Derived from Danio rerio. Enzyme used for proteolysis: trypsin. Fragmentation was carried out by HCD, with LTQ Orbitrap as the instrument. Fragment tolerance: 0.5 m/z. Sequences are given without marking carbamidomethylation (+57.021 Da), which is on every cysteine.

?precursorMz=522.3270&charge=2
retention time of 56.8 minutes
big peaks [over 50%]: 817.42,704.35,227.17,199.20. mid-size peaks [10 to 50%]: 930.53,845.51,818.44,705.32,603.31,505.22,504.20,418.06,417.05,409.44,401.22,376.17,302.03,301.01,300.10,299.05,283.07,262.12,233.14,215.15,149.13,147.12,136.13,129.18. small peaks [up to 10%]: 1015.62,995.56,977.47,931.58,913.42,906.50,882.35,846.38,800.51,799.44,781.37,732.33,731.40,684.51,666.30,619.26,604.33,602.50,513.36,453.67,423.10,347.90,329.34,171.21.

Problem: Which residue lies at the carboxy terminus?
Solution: Lysine [K].

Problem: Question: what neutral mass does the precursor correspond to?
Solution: 1042.639 Da, where the mass equals 2 times (m/z − 1.00728).

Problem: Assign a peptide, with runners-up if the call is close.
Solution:
1. LLITVQTQK - 0.99

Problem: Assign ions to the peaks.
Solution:
817.42: y7
199.20: a2
704.35: y6
227.17: b2
818.44: y7+i
705.32: y6+i
603.31: y5
376.17: y3
504.20: y4
147.12: y1
930.53: y8
409.44: y7²⁺
931.58: y8+i
800.51: y7-NH3
604.33: y5+i
513.36: p-H2O²⁺
799.44: y7-H2O
913.42: y8-NH3

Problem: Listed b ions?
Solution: b2.